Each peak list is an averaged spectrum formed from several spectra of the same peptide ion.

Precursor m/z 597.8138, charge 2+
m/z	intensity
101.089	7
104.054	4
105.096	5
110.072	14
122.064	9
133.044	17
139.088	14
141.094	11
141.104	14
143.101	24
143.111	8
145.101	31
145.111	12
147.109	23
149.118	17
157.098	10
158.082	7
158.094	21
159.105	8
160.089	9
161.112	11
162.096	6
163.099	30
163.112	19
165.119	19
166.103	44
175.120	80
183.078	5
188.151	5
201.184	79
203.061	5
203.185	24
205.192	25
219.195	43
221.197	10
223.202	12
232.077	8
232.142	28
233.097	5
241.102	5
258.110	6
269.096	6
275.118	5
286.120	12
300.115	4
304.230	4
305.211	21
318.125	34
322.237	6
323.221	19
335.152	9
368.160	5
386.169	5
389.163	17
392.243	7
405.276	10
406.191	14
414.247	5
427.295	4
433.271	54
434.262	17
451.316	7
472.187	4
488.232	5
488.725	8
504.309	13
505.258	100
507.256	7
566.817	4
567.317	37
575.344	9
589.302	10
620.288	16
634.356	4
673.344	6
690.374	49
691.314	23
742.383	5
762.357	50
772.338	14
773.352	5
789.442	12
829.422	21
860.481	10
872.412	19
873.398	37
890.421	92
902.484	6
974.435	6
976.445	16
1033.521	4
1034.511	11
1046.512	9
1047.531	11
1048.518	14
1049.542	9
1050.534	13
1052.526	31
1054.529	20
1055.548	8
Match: [iTRAQ8plex]-QAADVAC[Carbamidomethyl]R
Estimated probability: 99%
Competing matches: none
Molecular formula: C41[13C]7H83N16[15N]O16S; Monoisotopic mass: 1193.6130 Da; Cleavages seen: 7 of 7; Protein: Glutamate 5-kinase (proB, P0A7B5); Protein's organism: Escherichia coli
Fragment assignments:
immonium C(cam)	133.044
y1-NH3	158.094
y1	175.120
internal AAD	258.110
tag ion	305.211
y2-NH3	318.125
y2	335.152
y3-NH3	389.163
a1	405.276
y3	406.191
b1	433.271
y4-NH3	488.232
b2	504.309
y4	505.258
b3	575.344
precursor-NH3++	589.302
y5	620.288
b4-NH3	673.344
b4	690.374
y6	691.314
y7	762.357
b5	789.442
b6	860.481

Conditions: The origin of the sample is Escherichia coli. Peptide fragmentation: HCD.